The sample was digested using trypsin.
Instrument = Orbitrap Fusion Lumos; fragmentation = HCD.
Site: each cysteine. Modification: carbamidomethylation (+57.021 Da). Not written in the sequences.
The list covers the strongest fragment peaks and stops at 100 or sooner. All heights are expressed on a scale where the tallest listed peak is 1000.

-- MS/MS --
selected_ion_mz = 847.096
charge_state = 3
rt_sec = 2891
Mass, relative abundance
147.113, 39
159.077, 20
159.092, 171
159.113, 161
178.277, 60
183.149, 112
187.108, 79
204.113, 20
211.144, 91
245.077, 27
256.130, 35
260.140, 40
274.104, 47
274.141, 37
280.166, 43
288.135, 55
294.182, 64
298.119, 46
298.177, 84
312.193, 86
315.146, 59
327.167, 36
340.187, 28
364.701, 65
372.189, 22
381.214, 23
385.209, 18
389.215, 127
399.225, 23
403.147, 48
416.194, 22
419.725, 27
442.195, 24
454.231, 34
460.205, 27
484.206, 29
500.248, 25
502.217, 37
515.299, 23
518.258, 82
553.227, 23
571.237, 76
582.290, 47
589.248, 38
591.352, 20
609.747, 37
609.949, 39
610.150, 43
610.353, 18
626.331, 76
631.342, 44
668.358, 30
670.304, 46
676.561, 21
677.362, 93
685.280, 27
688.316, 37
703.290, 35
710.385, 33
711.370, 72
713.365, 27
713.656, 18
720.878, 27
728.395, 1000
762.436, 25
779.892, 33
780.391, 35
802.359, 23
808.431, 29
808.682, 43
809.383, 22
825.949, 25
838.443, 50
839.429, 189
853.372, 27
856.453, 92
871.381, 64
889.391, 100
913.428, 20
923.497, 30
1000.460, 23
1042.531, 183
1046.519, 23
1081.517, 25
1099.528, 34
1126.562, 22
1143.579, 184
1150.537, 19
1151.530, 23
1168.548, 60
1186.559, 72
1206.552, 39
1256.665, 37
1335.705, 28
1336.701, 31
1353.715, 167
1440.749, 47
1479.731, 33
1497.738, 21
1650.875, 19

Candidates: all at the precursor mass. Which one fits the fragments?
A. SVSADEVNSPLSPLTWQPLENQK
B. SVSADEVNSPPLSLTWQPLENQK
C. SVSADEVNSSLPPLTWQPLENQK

A, namely SVSADEVNSPLSPLTWQPLENQK. Count of matched b and y ions: 26 for A, 20 for B and 23 for C.

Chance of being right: 0.99
Peak annotations: 147.113 [y1], 159.077 [internal SA], 159.092 [immonium W], 159.113 [a2], 183.149 [internal PL-CO], 187.108 [b2], 211.144 [internal PL], 245.077 [internal DE], 256.130 [b3-H2O], 260.140 [internal TW-CO], 274.104 [internal SAD], 274.141 [b3], 280.166 [internal SPL-H2O], 288.135 [internal TW], 294.182 [internal PLT-H2O], 298.177 [internal SPL], 312.193 [internal PLT], 315.146 [internal WQ], 327.167 [b4-H2O], 340.187 [internal PLE], 364.701 [y6 2+], 372.189 [y3-NH3], 385.209 [internal SPLS], 389.215 [y3], 399.225 [internal SPLT], 403.147 [internal SADE], 416.194 [internal TWQ], 419.725 [y7-H2O 2+], 442.195 [b5-H2O], 454.231 [internal PLEN], 460.205 [b5], 500.248 [y4-H2O], 518.258 [y4], 571.237 [b6-H2O], 582.290 [internal PLENQ], 589.248 [b6], 626.331 [internal PLTWQ], 631.342 [y5], 668.358 [y11-H2O 2+], 670.304 [b7-H2O], 677.362 [y11 2+], 688.316 [b7], 710.385 [y6-H2O], 711.370 [y6-NH3], 720.878 [y12 2+], 728.395 [y6], 802.359 [b8], 825.949 [y14 2+], 838.443 [y7-H2O], 839.429 [y7-NH3], 856.453 [y7], 871.381 [b9-H2O], 889.391 [b9], 1042.531 [y8], 1081.517 [b11-H2O], 1099.528 [b11], 1126.562 [y9-NH3], 1143.579 [y9], 1168.548 [b12-H2O], 1186.559 [b12], 1256.665 [y10], 1335.705 [y11-H2O], 1336.701 [y11-NH3], 1353.715 [y11], 1440.749 [y12], 1479.731 [b15-H2O], 1497.738 [b15], 1650.875 [y14]